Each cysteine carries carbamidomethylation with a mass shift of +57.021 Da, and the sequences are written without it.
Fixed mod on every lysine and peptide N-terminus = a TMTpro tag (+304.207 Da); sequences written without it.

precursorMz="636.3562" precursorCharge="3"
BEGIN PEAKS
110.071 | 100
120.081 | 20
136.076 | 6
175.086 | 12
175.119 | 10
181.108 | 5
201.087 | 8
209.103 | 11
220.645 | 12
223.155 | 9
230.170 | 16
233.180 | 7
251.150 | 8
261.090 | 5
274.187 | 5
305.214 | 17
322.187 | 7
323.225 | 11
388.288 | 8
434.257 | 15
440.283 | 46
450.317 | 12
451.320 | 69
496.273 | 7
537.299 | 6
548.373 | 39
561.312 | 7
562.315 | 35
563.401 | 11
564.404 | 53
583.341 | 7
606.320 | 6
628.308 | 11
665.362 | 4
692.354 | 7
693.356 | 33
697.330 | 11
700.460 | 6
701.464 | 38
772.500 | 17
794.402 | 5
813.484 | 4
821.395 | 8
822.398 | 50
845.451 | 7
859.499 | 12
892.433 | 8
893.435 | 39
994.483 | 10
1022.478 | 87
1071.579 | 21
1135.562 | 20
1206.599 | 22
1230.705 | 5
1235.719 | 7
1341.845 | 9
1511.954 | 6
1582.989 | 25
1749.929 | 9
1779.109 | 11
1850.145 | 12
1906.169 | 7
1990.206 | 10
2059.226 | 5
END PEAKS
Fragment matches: 451.320 y1 +K | 564.404 y2 +L | 701.464 y3 +H | 772.500 y4 +A | 434.257 b1 +E | 562.315 b2 +Q | 693.356 b3 +M | 822.398 b4 +E | 893.435 b5 +A | 1022.478 b6 +E | 1135.562 b7 +I | 1206.599 b8 +A | 665.362 a3 | 794.402 a4 | 994.483 a6 | 181.108 internal AH-CO | 201.087 internal EA | 209.103 internal AH | 223.155 internal HL-CO | 251.150 internal HL | 261.090 internal ME | 322.187 internal IAH | 110.071 imm. H | 305.214 tag ion
Putative IDs:
- EQMEAEIAHLK | 99%
Calculated monoisotopic mass: 1906.0479 Da | Error: -0.6 ppm | Matched intensity: 60% | Bond coverage: 10 of 10 | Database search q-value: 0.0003 | Precursor neutral mass: 1906.047 Da

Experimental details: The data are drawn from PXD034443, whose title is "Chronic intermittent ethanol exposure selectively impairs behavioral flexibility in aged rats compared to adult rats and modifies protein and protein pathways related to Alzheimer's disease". The origin of the sample is Rattus norvegicus. Sample details: material: hippocampus; time: young adult (8 weeks old at start); tmt mix: ethanol gavage and water gavage rats; fraction: 18. Proteins were subjected to digestion with trypsin. Measured on Q Exactive HF.